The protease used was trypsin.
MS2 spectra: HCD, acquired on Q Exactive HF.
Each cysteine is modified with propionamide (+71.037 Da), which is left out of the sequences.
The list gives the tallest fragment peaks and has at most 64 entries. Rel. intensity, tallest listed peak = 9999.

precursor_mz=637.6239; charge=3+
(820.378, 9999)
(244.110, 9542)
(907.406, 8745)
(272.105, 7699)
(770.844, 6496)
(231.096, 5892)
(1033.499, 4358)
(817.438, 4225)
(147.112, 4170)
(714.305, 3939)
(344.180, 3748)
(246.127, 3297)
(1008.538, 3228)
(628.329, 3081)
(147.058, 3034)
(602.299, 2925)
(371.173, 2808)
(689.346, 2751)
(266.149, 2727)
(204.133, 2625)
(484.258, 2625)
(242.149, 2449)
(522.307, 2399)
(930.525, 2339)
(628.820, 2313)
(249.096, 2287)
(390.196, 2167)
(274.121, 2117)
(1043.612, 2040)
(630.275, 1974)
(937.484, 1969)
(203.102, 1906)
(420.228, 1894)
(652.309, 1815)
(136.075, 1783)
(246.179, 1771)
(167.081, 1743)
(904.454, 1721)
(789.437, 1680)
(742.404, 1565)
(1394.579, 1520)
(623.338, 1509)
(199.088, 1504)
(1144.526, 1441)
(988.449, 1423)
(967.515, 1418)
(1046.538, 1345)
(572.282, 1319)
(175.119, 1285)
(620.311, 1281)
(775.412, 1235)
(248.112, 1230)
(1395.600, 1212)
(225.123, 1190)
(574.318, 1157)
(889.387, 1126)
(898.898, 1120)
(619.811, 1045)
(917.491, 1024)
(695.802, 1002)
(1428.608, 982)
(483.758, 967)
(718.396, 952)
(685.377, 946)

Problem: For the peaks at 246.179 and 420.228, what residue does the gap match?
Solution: The difference is 174.049, which corresponds to cysteine (C) with propionamide, residue mass 174.046.

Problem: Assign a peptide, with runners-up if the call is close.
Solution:
* PCVLTNCRDDMTCVK: 0.99

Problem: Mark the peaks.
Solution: 820.38 y13++, 244.11 a2, 907.41 y14++, 272.11 b2, 770.84 y12++, 147.11 y1, 714.31 y11++, 246.13 CV-CO internal, 371.17 b3, 484.26 b4, 274.12 CV internal, 630.28 b10++, 420.23 y3, 652.31 y5, 246.18 y2, 1144.53 b9, 898.90 y14-NH3++, 695.80 b11++